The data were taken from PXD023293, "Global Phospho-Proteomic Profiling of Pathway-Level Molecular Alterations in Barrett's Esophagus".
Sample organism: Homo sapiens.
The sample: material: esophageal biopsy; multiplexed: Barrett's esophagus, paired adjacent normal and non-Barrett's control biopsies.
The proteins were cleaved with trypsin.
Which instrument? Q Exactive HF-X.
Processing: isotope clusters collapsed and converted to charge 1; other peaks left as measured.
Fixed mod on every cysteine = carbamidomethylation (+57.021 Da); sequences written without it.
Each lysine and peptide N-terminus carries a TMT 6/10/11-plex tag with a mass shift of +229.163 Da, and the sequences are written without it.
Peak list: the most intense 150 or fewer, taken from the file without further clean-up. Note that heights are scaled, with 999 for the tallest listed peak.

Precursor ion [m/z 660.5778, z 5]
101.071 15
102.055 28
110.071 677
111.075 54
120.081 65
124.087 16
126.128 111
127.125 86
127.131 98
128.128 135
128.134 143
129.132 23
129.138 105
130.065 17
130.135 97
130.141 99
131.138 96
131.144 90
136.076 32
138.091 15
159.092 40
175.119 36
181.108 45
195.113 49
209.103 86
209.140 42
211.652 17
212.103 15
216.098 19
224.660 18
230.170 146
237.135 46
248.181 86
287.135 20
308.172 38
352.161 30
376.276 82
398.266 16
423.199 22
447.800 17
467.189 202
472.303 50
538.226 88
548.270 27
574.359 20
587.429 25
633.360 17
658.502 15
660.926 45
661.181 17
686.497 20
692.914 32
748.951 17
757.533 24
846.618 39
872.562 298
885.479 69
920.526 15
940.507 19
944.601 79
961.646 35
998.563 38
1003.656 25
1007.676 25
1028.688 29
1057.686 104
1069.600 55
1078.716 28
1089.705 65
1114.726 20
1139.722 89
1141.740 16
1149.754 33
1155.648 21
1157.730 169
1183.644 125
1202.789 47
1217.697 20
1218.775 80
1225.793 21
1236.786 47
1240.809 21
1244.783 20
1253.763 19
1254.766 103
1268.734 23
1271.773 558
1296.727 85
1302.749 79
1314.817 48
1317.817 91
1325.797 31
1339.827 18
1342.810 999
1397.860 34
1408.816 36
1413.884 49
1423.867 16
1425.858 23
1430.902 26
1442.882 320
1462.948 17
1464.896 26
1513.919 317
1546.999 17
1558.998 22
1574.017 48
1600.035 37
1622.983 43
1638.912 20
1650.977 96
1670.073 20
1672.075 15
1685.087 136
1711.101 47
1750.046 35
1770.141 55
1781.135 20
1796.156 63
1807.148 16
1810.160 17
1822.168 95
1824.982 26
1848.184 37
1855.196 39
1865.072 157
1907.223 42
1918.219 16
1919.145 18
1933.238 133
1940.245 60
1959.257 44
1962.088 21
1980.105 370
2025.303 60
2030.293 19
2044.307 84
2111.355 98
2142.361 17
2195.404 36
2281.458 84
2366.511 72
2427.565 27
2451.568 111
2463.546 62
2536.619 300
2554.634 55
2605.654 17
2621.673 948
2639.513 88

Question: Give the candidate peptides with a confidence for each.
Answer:
1. NFVASHIANILNSEELDIQDLKK - firm

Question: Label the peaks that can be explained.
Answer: 110.071 (imm H), 230.170 (whole tag), 128.134 (tag reporter), 128.128 (tag reporter), 1183.644 (b9), 126.128 (tag reporter), 129.138 (tag reporter), 130.141 (tag reporter), 127.131 (tag reporter), 130.135 (tag reporter), 131.138 (tag reporter), 1317.817 (y7), 131.144 (tag reporter), 127.125 (tag reporter), 1296.727 (b10), 376.276 (y1), 885.479 (b6), 120.081 (imm F), 1089.705 (y5), 1069.600 (b8), 111.075 (imm H iso1), 1413.884 (y8-17), 1202.789 (y6), 846.618 (y3), 998.563 (b7), 961.646 (y4), 102.055 (imm E), 1430.902 (y8), 1268.734 (a10), 129.132 (tag reporter), 1155.648 (a9), 101.071 (imm Q)

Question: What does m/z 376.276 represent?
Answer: At m/z 376.276: y1, corresponding to the last residue (K), charge 1+.